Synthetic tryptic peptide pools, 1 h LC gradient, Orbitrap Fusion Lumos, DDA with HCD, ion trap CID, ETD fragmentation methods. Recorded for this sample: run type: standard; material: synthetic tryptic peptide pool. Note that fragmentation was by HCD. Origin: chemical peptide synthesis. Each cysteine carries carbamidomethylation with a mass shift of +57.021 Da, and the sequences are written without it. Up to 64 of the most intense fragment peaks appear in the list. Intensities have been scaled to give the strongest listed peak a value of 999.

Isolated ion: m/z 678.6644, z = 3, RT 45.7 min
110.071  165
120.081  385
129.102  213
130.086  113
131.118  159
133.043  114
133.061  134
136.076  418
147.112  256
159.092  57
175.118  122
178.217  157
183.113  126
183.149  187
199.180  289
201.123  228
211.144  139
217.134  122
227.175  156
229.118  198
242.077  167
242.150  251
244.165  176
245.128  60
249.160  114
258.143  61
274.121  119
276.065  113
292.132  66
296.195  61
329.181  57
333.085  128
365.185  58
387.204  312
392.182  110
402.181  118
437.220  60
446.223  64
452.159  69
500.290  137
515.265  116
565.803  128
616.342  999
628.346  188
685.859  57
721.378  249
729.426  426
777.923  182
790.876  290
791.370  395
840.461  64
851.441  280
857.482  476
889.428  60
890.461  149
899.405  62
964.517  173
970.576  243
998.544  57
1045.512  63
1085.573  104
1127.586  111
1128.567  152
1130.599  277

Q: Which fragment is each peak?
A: [(147.112, "y1 +K"), (365.185, "y3 +AM(+15.99)"), (998.544, "y9"), (1085.573, "y10 +S"), (628.346, "y12++ +GL"), (685.859, "y13++ +D"), (721.378, "y14++ +A"), (777.923, "y15++ +L"), (851.441, "y16++ +F"), (276.065, "b2 +DC"), (333.085, "b3 +G"), (129.102, "y1-H2O"), (130.086, "y1-NH3"), (258.143, "internal GLS"), (110.071, "imm(H)"), (120.081, "imm(F)"), (133.043, "imm(C(cam))")]

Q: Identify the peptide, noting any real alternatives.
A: DCGFLADGLSGLNVHIAM(+15.99)K [near certain]

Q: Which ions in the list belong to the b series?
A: b2 and b3.